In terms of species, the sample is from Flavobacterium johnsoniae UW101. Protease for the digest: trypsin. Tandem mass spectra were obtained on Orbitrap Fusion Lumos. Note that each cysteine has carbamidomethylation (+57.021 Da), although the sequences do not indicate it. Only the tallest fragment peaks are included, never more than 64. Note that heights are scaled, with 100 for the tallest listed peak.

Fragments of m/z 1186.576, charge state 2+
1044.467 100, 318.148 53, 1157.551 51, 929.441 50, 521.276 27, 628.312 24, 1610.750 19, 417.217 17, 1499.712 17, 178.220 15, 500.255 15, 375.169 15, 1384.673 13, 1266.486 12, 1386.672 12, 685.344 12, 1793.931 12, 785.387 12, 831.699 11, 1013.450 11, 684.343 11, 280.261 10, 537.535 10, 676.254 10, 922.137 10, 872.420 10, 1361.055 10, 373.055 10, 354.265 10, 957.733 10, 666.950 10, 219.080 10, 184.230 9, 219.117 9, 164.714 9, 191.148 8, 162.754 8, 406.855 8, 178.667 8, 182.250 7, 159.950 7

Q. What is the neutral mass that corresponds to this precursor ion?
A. 2371.137 Da, found by subtracting 1.00728 from the m/z and multiplying the difference by 2.

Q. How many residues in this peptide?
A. 21 residues.

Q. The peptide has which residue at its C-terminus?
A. Lysine (K).

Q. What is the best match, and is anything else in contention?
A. VAM(ox)VQTVQDNIIDGSTYCTIK
Match confidence: 99%
Lower-ranked matches: none found

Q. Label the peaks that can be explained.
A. int. AM(ox) 219.080 | b3 318.148 | int. M(ox)VQ 375.169 | b4 417.217 | y4 521.276 | b6-H2O 628.312 | y5 684.343 | y6 785.387 | y7 872.420 | y8 929.441 | y9 1044.467 | y10 1157.551 | y12 1384.673 | y13 1499.712 | y14-NH3 1610.750

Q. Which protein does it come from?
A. Hypothetical lipoprotein (Fjoh_0159, A5FNM6), residues 48 to 68.